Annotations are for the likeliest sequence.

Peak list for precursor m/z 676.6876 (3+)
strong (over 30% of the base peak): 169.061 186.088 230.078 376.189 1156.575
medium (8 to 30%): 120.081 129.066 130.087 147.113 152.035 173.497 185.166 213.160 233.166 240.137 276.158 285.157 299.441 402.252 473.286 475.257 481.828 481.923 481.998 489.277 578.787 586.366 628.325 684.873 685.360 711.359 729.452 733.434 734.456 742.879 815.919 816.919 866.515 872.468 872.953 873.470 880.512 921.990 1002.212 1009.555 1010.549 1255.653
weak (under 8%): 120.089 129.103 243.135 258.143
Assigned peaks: 147.113 -> y1 | 276.158 -> y2 | 729.452 -> y6 | 866.515 -> y7 | 1156.575 -> y9 | 578.787 -> y9²⁺ | 1255.653 -> y10 | 628.325 -> y10²⁺ | 684.873 -> y11²⁺ | 815.919 -> y13²⁺ | 872.468 -> y14²⁺ | 921.990 -> y15²⁺ | 186.088 -> b2 | 285.157 -> b3 | 129.103 -> y1-H2O | 130.087 -> y1-NH3 | 258.143 -> y2-H2O | 489.277 -> y8-H2O²⁺ | 169.061 -> b2-NH3 | 185.166 -> int(VL-CO) | 213.160 -> int(VL) | 243.135 -> int(LE) | 376.189 -> int(LFD) | 475.257 -> int(VLFD) | 120.081 -> F immonium
Putative peptide: GQVLFDLVC(cm)EHLNLLEK, probability 0.99
Elemental formula: C91H146N22O28S | Calculated monoisotopic mass: 2027.0398 Da | Precursor error: +0.6 ppm | Cleavages seen: 10 of 16 | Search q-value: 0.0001 | Protein's organism: Homo sapiens | Order taken from the database: G1-Q2, F5-D6, C9-E10, L12-L15

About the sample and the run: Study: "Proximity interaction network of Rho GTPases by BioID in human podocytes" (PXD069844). Sample: Homo sapiens. Sample details: material: immortalized podocytes, streptavidin pulldown; treatment: BioID bait Rac1; genotype: wild type. Digest: trypsin. Source instrument: Orbitrap Fusion.